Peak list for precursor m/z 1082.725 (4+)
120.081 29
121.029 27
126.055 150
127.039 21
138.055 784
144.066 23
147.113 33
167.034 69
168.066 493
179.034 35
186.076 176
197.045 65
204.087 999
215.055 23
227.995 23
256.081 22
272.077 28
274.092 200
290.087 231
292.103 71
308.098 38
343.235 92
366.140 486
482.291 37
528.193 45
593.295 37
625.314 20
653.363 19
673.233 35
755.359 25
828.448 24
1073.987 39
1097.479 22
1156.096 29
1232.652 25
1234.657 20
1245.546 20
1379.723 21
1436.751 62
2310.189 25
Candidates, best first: not identified
Precursor neutral mass: 4326.871 Da

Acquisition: Species of origin: Mus musculus. Recorded for this sample: material: blood plasma. Protein digestion was performed with trypsin. The technique used to fragment the peptides was HCD.